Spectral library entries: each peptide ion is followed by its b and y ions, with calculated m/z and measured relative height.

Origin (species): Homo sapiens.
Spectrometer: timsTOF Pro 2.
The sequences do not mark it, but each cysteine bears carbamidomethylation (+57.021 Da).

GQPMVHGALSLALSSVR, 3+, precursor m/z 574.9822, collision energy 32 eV
283.140 79 b3
361.219 82 y3
448.251 79 y4
546.287 58 b11++
561.336 73 y5
605.849 79 y12++
632.373 100 y6
655.383 86 y13++
707.329 41 b7
720.903 58 y14++
725.380 26 b15++
745.457 42 y7
769.430 68 y15++
778.366 39 b8
832.489 89 y8
833.459 28 y16++
891.451 25 b9
945.573 17 y9
1073.631 44 y11
1091.567 45 b11
1210.690 20 y12

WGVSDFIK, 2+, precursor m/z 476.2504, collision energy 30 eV
244.108 29 b2
407.265 54 y3
522.292 31 y4
609.324 100 y5
708.393 54 y6
765.414 81 y7

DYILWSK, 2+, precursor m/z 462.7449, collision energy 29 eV
234.145 100 y2
279.098 46 b2
392.182 42 b3
420.224 56 y3
533.308 99 y4
646.392 91 y5

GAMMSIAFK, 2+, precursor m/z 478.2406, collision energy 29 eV
260.106 69 b3
365.218 74 y3
478.302 40 y4
565.334 93 y5
696.375 100 y6
827.415 35 y7

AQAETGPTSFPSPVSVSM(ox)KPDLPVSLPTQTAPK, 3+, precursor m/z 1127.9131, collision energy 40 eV
400.183 76 b4
416.250 28 y4
501.230 100 b5
558.252 18 b6
655.305 41 b7
756.352 62 b8
942.525 54 y9
990.453 51 b10
1122.546 72 b22++
1138.647 28 y11
1196.643 57 y23++
1320.665 68 b26++

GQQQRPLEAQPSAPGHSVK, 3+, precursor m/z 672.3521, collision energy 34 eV
440.238 100 y9++
527.294 12 y5
568.794 40 b10++
598.306 26 b5
617.320 37 b11++
624.346 23 y6
695.383 67 y7
709.375 69 y14++
782.416 44 y8
808.442 40 b7
879.468 42 y9
937.485 33 b8
1008.522 7 b9
1136.581 29 b10

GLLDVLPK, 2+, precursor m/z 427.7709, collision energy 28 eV
244.166 100 y2
357.250 24 y3
399.224 29 b4
456.318 56 y4
498.292 52 b5
571.345 44 y5
684.429 99 y6

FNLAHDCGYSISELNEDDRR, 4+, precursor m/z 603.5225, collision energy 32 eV
223.627 74 y3++
331.220 53 y2
446.240 50 b4
458.193 40 b8++
539.724 47 b9++
561.274 41 y4
567.263 100 y9++
623.805 35 y10++
667.321 52 y11++
683.298 43 b12++
857.378 48 y14++
858.356 46 b7
914.892 37 y15++
917.444 29 y7
983.421 51 y16++
1018.940 38 y17++
1078.441 40 b9

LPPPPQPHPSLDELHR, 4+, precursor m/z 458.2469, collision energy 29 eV
308.197 90 b3
425.262 75 y3
483.754 71 y8++
502.302 57 b5
554.305 41 y4
600.810 100 y10++
664.839 86 y11++
669.331 47 y5
713.365 34 y12++
727.414 67 b7
761.892 100 y13++
782.416 59 y6
869.448 59 y7
966.500 62 y8
1200.612 15 y10